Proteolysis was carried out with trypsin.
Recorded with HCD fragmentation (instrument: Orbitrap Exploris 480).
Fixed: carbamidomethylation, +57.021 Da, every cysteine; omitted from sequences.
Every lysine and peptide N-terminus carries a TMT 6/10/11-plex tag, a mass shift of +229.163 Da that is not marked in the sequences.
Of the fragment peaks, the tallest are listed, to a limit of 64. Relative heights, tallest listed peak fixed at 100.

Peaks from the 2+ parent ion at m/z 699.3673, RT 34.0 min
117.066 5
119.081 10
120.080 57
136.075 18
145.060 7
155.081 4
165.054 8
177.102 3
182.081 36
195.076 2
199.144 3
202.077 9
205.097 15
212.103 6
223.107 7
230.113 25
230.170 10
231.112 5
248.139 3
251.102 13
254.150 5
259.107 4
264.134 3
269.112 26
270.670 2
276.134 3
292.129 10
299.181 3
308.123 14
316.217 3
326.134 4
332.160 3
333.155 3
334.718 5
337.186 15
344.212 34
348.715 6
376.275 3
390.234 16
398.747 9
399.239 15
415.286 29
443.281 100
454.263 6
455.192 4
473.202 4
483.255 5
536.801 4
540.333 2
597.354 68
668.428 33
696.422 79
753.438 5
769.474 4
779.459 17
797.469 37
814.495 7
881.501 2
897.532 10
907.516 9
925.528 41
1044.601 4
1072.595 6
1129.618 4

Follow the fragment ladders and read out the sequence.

Since the precursor at m/z 699.3673 has charge 2+, its neutral mass is 1396.720 Da.

Stepping through the y ions from the C-terminus, beginning from water plus a proton (19.018):
y1 182.081: +163.063 = Y
y2 269.112: +87.031 = S
y3 326.134: +57.022 = G
y4 473.202: +147.068 = F
The last y ion falls 924.53 short of MH+, which corresponds to a gap (residues unknown)

The b ladder begins at 1.007 (a proton) and is read from the N-terminus:
b1 344.212: +343.205 = N with the terminal +229.16
b2 443.281: +99.069 = V
b3 540.333: +97.052 = P
b4 597.354: +57.021 = G
b5 696.422: +99.068 = V
b6 797.469: +101.047 = T
b7 925.528: +128.059 = Q
b8 1072.595: +147.067 = F
b9 1129.618: +57.023 = G
(MH+ - H2O) less the final b ion: 250.10 = possibly S + Y

NVPGVTQFGSY, calculated mass 1396.719 Da, is the peptide that was matched.

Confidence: 0.99
Matched peaks: 443.281 (b2), 696.422 (b5), 597.354 (b4), 120.080 (immonium F), 925.528 (b7), 797.469 (b6), 182.081 (y1), 344.212 (b1), 668.428 (a5), 415.286 (a2), 269.112 (y2), 230.113 (internal TQ), 136.075 (immonium Y), 779.459 (b6-H2O), 205.097 (internal FG), 308.123 (y3-H2O), 251.102 (y2-H2O), 230.170 (tag ion), 292.129 (internal FGS), 897.532 (a7), 907.516 (b7-H2O), 145.060 (internal GS), 212.103 (internal TQ-H2O), 1072.595 (b8), 117.066 (internal GS-CO), 483.255 (internal PGVTQ), 254.150 (internal VPG), 455.192 (y4-H2O), 326.134 (y3), 155.081 (internal PG), 1129.618 (b9), 473.202 (y4), 1044.601 (a8), 769.474 (a6), 248.139 (internal QF-CO), 276.134 (internal QF), 177.102 (internal FG-CO), 333.155 (internal QFG), 316.217 (a1), 540.333 (b3)